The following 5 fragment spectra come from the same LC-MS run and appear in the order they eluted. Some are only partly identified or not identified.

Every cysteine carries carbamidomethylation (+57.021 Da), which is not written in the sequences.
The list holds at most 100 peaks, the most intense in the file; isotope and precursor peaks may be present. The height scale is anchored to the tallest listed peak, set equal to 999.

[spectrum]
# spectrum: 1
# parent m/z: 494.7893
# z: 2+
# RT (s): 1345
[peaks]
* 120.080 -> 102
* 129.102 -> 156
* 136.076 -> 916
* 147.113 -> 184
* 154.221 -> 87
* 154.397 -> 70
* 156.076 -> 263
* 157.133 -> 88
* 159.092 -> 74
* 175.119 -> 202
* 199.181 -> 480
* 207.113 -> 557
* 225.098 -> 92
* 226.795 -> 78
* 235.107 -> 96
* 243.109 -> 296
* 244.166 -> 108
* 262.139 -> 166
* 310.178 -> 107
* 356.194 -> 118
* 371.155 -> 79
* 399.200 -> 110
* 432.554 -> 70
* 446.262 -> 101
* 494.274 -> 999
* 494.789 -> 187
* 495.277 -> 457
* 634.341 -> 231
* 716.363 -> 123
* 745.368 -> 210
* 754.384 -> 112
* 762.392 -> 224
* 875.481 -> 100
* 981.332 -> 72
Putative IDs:
1. LLQSTAIDK (prob. 98%)
Formula: C43H77N11O15
Calculated monoisotopic mass: 987.5601 Da
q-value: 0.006
From protein: glucan endo-1,3-beta-D-glucosidase (OLEA9_A012125, A0A8S0UZU9)
Annotation:
y1-H2O 129.102
y1 147.113
a2 199.181
y2 262.139
y4 446.262
prec 2+ 494.789
y6 634.341
y7-NH3 745.368
y7 762.392
y8 875.481

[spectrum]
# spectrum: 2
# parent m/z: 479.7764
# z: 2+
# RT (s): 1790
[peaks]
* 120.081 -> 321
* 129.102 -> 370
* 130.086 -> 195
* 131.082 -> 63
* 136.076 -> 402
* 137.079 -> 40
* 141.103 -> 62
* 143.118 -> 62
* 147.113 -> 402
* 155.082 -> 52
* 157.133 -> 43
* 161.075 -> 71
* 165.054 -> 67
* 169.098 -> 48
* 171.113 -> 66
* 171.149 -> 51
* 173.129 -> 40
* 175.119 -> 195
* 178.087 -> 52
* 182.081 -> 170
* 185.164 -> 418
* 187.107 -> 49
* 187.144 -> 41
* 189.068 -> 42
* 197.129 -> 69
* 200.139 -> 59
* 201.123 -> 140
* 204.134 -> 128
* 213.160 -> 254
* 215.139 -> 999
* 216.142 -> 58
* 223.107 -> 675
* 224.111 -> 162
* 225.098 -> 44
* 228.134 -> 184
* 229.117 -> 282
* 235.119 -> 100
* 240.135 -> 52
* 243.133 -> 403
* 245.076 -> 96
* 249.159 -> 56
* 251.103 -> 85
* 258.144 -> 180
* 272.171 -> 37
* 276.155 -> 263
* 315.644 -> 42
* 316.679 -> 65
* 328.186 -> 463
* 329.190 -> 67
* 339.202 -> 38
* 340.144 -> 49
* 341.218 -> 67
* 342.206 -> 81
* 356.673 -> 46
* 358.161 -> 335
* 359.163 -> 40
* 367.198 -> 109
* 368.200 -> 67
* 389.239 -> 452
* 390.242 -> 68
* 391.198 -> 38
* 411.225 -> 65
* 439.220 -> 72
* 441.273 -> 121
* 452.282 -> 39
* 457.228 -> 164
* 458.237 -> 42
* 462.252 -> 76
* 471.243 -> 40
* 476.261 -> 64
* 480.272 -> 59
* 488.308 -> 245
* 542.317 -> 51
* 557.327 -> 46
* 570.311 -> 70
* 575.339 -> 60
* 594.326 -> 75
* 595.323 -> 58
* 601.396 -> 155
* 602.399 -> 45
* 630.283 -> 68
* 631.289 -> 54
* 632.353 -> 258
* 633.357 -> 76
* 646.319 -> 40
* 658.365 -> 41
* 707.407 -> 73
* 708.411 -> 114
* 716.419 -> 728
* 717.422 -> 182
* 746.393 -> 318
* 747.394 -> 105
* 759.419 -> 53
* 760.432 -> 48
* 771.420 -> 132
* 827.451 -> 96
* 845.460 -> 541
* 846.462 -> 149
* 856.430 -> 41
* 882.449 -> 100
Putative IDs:
1. LEDIVLEK (prob. 98%)
Formula: C43H75N9O15
Calculated monoisotopic mass: 957.5383 Da
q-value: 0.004
From protein: Bark storage A (OLEA9_A019859, A0A8S0S109)
Annotation:
y1-H2O 129.102
y1-NH3 130.086
y1 147.113
a2 215.139
a2 isotope 216.142
b2 243.133
y2-H2O 258.144
y2 276.155
internal DIV 328.186
internal DIV isotope 329.190
b3 358.161
b3 isotope 359.163
y3 389.239
y3 isotope 390.242
internal DIVL 441.273
internal EDIV 457.228
b4 471.243
y4 488.308
a5 542.317
b5 570.311
y5 601.396
y5 isotope 602.399
y6 716.419
y6 isotope 717.422
y7-H2O 827.451
y7 845.460
y7 isotope 846.462

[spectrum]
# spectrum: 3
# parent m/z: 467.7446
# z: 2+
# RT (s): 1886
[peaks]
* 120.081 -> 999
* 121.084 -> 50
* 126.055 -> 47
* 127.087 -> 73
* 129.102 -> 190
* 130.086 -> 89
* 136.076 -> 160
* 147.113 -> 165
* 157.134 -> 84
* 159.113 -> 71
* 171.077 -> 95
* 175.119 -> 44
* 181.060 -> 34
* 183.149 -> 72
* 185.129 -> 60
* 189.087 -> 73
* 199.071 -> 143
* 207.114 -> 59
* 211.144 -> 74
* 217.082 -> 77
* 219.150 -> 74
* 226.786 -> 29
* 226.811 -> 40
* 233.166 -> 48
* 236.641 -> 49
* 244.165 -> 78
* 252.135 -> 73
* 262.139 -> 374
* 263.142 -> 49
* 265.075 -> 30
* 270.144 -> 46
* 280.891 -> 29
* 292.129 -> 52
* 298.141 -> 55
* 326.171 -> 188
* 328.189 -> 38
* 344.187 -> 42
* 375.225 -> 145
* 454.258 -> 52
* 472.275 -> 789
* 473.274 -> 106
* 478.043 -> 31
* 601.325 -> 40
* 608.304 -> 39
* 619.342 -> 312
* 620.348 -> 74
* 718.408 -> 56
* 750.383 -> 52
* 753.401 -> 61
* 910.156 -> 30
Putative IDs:
1. ESVFPLDK (prob. 90%)
Formula: C43H67N9O14
Calculated monoisotopic mass: 933.4807 Da
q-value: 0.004
From protein: glycerophosphodiester phosphodiesterase (OLEA9_A085544, A0A8S0PVG8)
Annotation:
F immonium 120.081
F immonium isotope 121.084
y1-H2O 129.102
y1-NH3 130.086
y1 147.113
internal PL-CO 183.149
a2 189.087
b2-H2O 199.071
internal PL 211.144
b2 217.082
y4 2+ 236.641
y2 262.139
y2 isotope 263.142
b3-H2O 298.141
internal PLD 326.171
y3 375.225
y4-H2O 454.258
y4 472.275
y4 isotope 473.274
y5-H2O 601.325
y5 619.342
y5 isotope 620.348
y6 718.408

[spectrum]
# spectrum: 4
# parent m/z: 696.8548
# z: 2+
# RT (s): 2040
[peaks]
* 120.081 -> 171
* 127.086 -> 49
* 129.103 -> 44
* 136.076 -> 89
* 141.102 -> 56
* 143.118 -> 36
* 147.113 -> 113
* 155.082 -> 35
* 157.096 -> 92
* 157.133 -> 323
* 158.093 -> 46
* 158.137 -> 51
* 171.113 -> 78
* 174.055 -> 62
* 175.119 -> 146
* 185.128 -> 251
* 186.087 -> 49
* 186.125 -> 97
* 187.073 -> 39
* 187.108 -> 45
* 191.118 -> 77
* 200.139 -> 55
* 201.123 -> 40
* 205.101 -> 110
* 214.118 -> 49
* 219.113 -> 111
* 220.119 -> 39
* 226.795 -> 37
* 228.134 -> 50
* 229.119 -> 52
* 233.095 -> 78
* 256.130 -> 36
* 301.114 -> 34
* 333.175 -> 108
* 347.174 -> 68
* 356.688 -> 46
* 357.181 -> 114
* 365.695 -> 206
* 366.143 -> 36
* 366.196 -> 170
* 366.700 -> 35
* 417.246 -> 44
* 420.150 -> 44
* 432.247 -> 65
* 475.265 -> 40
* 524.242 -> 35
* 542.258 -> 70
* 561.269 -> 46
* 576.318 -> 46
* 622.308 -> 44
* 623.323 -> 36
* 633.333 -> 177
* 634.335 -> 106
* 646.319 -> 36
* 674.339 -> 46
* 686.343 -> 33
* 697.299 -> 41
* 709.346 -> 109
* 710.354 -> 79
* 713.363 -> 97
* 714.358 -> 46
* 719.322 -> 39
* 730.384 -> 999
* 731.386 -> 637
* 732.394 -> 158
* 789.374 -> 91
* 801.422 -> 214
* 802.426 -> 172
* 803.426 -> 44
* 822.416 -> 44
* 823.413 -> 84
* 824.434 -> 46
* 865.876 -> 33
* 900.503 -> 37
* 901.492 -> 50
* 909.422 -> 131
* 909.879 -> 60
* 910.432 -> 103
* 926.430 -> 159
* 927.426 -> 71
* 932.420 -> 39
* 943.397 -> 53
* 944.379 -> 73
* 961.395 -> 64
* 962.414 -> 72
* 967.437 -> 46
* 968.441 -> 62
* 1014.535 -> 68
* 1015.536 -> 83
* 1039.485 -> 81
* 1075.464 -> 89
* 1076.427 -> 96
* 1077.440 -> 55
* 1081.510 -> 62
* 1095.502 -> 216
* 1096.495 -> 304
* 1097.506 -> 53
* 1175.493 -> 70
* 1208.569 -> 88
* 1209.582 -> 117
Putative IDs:
1. ALLGESNEFVGEK (prob. 75%)
Annotation:
F immonium 120.081
y1-H2O 129.103
y1 147.113
a2 157.133
a2 isotope 158.137
b2 185.128
y3 333.175
y4 432.247
y8 909.422
y8 isotope 910.432
y10 1095.502
y11 1208.569
y11 isotope 1209.582

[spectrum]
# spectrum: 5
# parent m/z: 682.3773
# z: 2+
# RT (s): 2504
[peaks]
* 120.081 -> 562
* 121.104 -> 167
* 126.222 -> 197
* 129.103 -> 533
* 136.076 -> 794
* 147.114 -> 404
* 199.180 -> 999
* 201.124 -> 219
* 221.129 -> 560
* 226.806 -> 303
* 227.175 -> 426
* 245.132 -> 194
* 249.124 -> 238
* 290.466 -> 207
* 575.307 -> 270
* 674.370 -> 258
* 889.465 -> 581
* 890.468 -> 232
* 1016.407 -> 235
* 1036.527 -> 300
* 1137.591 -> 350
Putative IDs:
1. LLTFSQVVEAEK (prob. 98%)
Formula: C62H102N14O20
Calculated monoisotopic mass: 1362.7395 Da
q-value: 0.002
Annotation:
F immonium 120.081
y1-H2O 129.103
y1 147.114
a2 199.180
internal TF-CO 221.129
b2 227.175
internal TF 249.124
y5 575.307
y6 674.370
y8 889.465
y8 isotope 890.468
y9 1036.527
y10 1137.591

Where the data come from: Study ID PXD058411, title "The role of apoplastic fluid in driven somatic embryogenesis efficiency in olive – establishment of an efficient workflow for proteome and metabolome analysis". Sample origin: Olea europaea subsp. europaea. Digested with trypsin. Mass spectrometer used: Orbitrap Exploris 240.